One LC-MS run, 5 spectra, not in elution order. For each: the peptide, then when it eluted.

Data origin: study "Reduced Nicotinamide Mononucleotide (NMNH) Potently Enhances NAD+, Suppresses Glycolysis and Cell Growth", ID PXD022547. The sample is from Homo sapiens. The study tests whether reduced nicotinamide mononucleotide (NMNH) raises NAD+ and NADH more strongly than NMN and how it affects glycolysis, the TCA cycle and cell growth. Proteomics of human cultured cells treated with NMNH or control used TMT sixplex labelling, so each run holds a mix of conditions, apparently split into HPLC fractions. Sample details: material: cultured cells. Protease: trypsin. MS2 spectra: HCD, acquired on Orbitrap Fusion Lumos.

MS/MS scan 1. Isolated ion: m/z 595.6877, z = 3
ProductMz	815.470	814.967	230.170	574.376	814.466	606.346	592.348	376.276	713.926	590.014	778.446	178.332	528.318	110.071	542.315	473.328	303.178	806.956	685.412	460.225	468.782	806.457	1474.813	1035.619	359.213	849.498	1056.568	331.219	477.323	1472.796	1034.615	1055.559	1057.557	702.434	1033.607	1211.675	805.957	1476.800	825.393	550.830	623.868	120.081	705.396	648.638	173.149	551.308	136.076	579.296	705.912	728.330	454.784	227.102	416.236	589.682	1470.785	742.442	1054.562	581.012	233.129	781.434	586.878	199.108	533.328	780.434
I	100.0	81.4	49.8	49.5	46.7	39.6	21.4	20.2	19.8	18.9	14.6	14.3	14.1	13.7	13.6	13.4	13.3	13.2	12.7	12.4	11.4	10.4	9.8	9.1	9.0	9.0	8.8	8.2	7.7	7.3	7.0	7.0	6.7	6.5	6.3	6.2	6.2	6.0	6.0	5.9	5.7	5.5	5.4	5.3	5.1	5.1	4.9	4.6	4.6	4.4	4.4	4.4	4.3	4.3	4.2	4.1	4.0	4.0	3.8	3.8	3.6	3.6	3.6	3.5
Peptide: [TMT6plex]-EGYK[TMT6plex]FQPTK[TMT6plex] (confident, 99%)
Peak identities:
120.081 imm F
136.076 imm Y
230.170 intact tag
331.219 a1
359.213 b1
376.276 y1
416.236 b2
468.782 b4++
477.323 y2
542.315 b5++
551.308 a3
574.376 y3
579.296 b3
589.682 parent-H2O+++
590.014 parent-NH3+++
606.346 b6++
685.412 y7++
702.434 y4
705.396 b8++
713.926 y8++
849.498 y5
1211.675 b6
Eluted at 38.6 min

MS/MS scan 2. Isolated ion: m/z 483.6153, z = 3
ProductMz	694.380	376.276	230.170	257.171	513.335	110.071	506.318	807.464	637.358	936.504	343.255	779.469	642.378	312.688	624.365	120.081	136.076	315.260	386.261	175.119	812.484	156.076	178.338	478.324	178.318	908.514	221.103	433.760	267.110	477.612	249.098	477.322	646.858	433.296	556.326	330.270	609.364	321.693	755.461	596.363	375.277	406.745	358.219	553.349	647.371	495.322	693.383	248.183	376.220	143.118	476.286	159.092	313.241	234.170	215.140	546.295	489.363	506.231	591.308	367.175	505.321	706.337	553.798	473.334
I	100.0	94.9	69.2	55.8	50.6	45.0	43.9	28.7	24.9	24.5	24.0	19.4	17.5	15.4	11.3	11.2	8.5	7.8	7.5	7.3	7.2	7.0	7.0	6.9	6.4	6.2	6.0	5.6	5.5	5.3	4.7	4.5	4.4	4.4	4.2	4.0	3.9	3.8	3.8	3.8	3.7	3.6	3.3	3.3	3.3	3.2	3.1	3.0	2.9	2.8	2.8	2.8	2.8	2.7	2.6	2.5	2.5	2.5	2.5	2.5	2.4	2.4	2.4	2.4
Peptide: [TMT6plex]-LYMGLEHK[TMT6plex] (confident, 99%)
Peak identities:
110.071 imm H
136.076 imm Y
230.170 intact tag
249.098 internal EH-H2O
257.171 y2++
267.110 internal EH
312.688 y3-H2O++
315.260 a1
321.693 y3++
343.255 b1
376.276 y1
406.745 y5++
477.612 parent-H2O+++
478.324 a2
495.322 y2-H2O
506.318 b2
513.335 y2
553.798 y7++
609.364 a3
624.365 y3-H2O
637.358 b3
642.378 y3
694.380 b4
755.461 y4
779.469 a5
807.464 b5
812.484 y5
908.514 a6
936.504 b6
Eluted at 45.8 min

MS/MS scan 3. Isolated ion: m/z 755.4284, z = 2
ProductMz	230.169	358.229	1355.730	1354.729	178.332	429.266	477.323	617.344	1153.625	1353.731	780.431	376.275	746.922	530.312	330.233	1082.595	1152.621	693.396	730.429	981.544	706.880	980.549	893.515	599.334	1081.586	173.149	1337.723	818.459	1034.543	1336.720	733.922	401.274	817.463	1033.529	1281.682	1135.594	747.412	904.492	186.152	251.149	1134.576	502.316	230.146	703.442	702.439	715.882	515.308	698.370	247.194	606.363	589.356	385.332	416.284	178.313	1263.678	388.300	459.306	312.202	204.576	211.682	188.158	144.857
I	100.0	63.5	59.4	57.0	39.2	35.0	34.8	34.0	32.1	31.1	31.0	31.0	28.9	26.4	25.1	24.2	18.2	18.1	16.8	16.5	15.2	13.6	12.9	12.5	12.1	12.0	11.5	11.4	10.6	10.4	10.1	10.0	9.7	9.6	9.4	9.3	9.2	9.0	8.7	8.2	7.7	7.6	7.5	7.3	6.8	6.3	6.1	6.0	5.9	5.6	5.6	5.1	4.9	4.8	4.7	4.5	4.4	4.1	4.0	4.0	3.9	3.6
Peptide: [TMT6plex]-QATSISSETK[TMT6plex] (confident, 99%)
Peak identities:
230.169 intact tag
330.233 a1
358.229 b1
376.275 y1
401.274 a2
429.266 b2
459.306 y2-H2O
477.323 y2
502.316 a3
530.312 b3
599.334 b4-H2O
606.363 y3
617.344 b4
693.396 y4
702.439 a5
730.429 b5
746.922 parent-NH3++
780.431 y5
817.463 b6
893.515 y6
904.492 b7
980.549 y7
981.544 y7 isotope
1033.529 b8
1081.586 y8
1134.576 b9
1135.594 y9-NH3
1152.621 y9
Eluted at 29.9 min

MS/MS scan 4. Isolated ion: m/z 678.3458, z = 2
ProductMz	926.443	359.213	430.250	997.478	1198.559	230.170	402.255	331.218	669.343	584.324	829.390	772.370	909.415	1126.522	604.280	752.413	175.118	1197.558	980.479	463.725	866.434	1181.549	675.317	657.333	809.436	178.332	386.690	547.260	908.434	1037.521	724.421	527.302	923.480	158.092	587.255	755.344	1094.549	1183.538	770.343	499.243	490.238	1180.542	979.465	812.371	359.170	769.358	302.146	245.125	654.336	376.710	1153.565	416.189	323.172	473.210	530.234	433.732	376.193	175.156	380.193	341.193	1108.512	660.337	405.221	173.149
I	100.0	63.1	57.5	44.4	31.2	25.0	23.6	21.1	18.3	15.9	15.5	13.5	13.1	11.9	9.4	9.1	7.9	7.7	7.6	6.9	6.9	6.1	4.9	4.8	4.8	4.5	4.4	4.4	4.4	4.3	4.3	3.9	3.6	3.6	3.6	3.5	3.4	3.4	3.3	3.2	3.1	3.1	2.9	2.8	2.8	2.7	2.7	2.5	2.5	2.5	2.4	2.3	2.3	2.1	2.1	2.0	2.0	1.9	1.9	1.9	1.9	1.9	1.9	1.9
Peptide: [TMT6plex]-EAPGPAGGGGGGSR (confident, 99%)
Peak identities:
158.092 y1-NH3
175.118 y1
230.170 intact tag
245.125 y2-NH3
302.146 y3-NH3
323.172 internal APGP
331.218 a1
359.170 y4-NH3
359.213 b1
376.193 y4
380.193 internal PGPAG
386.690 y10++
402.255 a2
416.189 y5-NH3
430.250 b2
463.725 y12++
473.210 y6-NH3
490.238 y6
499.243 y13++
527.302 b3
530.234 y7-NH3
547.260 y7
584.324 b4
587.255 y8-NH3
604.280 y8
669.343 parent-H2O++
675.317 y9
724.421 a6
752.413 b6
755.344 y10-NH3
772.370 y10
809.436 b7
812.371 y11-NH3
829.390 y11
908.434 y12-H2O
909.415 y12-NH3
923.480 b9
926.443 y12
979.465 y13-H2O
997.478 y13
1037.521 b11
1094.549 b12
Eluted at 19.3 min

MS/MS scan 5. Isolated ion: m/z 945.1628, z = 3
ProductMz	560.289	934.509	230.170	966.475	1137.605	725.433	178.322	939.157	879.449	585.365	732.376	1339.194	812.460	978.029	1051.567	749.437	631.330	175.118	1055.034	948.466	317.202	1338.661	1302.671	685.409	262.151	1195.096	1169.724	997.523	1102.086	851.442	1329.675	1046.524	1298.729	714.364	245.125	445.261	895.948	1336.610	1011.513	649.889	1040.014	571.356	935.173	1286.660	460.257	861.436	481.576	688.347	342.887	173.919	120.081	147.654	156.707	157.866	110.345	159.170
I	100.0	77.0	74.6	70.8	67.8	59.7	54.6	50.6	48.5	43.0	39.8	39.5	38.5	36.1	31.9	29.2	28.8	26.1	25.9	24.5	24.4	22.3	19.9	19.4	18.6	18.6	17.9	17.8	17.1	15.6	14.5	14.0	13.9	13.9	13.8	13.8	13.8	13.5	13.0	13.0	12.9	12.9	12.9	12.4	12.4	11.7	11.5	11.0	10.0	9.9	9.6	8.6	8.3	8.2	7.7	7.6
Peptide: [TMT6plex]-SQDATFSPGSEQAEK[TMT6plex]SPGPIVSR (confident, 99%)
Peak identities:
120.081 imm F
175.118 y1
230.170 intact tag
245.125 y2-NH3
262.151 y2
317.202 b1
445.261 b2
560.289 b3
571.356 y5
585.365 y9++
631.330 b4
649.889 y10++
685.409 y11++
714.364 b5-H2O
725.433 y7
732.376 b5
749.437 y12++
812.460 y8
851.442 a6
861.436 b6-H2O
879.449 b6
934.509 y16++
939.157 parent-H2O+++
948.466 b7-H2O
966.475 b7
978.029 y17++
1011.513 b15++
1046.524 b16-NH3++
1051.567 y18++
1055.034 b16++
1102.086 y19++
1137.605 y20++
1169.724 y9
1286.660 b21++
1336.610 b11
Eluted at 45.8 min